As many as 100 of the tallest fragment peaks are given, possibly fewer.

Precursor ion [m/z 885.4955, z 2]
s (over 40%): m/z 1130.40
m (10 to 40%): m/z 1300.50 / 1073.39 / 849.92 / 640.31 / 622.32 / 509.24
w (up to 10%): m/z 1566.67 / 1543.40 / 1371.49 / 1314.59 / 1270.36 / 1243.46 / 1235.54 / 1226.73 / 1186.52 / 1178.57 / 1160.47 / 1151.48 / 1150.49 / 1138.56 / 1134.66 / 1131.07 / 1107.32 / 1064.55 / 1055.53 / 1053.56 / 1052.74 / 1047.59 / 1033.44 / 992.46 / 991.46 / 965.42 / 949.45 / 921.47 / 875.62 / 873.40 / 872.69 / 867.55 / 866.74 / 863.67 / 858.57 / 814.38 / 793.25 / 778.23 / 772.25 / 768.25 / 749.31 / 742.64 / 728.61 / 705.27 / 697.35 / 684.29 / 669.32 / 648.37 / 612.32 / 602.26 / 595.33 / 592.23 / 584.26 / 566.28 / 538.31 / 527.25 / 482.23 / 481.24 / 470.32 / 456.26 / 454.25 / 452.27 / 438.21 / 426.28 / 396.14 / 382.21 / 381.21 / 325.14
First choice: AITIAGIPQSIIE[+57.0215]C[+57.0215]VK
Assignment confidence: 55%
Lower-ranked matches: AITIAGIPQSIIEC[+57.0215]VK[+57.0215] (confidence 20%)
These differ only in where the modification sits.
Observed mass: 1768.976 Da
Peak annotations under the best match:
592.23	y4
705.27	y5 +I
1033.44	y8 +QSI
1130.40	y9 +P
1243.46	y10 +I
1300.50	y11 +G
1371.49	y12 +A
793.25	y14^2 +TI
849.92	y15^2 +I
527.25	b6
640.31	b7 +I
1178.57	b12
509.24	b6-18
1047.59	b11-18
612.32	a7
1150.49	a12
622.32	b7-18 or y10^2

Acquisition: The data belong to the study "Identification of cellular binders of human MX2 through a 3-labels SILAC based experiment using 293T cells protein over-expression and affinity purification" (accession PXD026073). organism=Homo sapiens. Sample details: strain: 293T; material: cell lysate; extract: streptavidin affinity purification. Digested with trypsin. MS used: LTQ Orbitrap Velos. Low-resolution MS/MS; allow 0.5 m/z on fragment masses.